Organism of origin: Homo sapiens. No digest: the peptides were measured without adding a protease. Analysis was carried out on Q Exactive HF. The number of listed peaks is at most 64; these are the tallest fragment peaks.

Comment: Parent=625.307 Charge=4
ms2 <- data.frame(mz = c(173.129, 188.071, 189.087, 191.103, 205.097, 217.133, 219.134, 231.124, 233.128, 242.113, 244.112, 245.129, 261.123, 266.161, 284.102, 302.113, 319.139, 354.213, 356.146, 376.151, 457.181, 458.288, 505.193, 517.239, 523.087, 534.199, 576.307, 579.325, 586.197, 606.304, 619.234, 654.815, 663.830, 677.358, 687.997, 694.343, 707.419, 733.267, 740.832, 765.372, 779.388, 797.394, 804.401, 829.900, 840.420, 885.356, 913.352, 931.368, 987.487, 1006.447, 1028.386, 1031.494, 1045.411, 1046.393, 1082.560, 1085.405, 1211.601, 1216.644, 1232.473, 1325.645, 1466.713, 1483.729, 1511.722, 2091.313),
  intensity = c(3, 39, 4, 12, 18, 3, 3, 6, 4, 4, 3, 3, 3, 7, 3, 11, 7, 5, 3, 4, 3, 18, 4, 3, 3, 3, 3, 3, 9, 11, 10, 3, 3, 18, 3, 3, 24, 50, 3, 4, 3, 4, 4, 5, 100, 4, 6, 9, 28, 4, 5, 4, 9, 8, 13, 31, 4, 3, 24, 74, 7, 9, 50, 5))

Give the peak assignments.
191.103: y2, 576.307: y6, 677.358: y7, 840.420: y8, 987.487: y9, 266.161: b2, 707.419: b6, 354.213: b6++, 1082.560: b9, 1211.601: b10, 606.304: b10++, 1325.645: b11, 1511.722: b12, 829.900: b13++, 654.815: b11-NH3++, 1031.494: b16-NH3++, 1483.729: a12, 189.087: int. ST, 233.128: int. PY-CO, 261.123: int. PY, 376.151: int. PYD, 505.193: int. PYDE, 619.234: int. PYDEN

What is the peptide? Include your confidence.
* KHKELAPYDENWFYTRAASTA, probability 99%

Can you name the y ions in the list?
y2, y6, y7, y8 and y9.

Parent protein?
Small ribosomal subunit protein eS19 (RPS19, P39019), residues 41 to 61.

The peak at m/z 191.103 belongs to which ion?
The m/z 191.103 peak is y2, meaning the last 2 residues (TA), charge 1+.

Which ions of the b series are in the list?
b2, b6, b9, b10, b11, b12 and b13.